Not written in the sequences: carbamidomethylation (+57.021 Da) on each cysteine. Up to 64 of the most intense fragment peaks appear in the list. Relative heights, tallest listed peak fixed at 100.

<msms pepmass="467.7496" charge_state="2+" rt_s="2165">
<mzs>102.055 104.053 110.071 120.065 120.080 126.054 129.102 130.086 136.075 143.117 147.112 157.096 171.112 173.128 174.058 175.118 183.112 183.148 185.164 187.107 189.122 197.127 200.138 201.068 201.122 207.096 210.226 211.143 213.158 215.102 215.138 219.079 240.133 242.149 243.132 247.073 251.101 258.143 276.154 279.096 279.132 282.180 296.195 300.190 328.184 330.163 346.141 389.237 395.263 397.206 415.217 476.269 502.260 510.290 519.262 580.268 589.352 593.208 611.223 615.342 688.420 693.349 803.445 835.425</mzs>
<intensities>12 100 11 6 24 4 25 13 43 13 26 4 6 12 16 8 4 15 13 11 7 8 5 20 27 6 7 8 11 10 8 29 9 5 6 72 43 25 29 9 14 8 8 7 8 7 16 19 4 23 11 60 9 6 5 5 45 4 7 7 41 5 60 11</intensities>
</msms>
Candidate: MDVISIEK [confident, 99%]
PTMs: none
Matched intensity: 65%
Bonds covered: 7 of 7
From protein: 40S ribosomal protein S4 (LOC116290685, A0A6P8HDA6)
Location: 115-122
Measured neutral mass: 933.485 Da
Termini: one end was not made by the enzyme
Order not fixed by the main ion series: none
Fragment ions: 102.055 [Imm-E]; 104.053 [Imm-M]; 129.102 [y1-H2O]; 130.086 [y1-NH3]; 147.112 [y1]; 173.128 [IS-CO internal]; 183.112 [IS-H2O internal]; 185.164 [VI-CO internal]; 187.107 [DV-CO internal]; 201.122 [IS internal]; 213.158 [VI internal]; 215.102 [DV internal]; 215.138 [IE-CO internal]; 219.079 [a2]; 243.132 [IE internal]; 247.073 [b2]; 258.143 [y2-H2O]; 276.154 [y2]; 282.180 [VIS-H2O internal]; 300.190 [VIS internal]; 328.184 [DVI internal]; 330.163 [SIE internal]; 346.141 [b3]; 389.237 [y3]; 415.217 [DVIS internal]; 476.269 [y4]; 589.352 [y5]; 688.420 [y6]; 803.445 [y7]

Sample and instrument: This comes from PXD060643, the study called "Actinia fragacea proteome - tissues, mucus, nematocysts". The specimen is from Actinia fragacea. Digestion protease: trypsin. Measured on Q Exactive HF.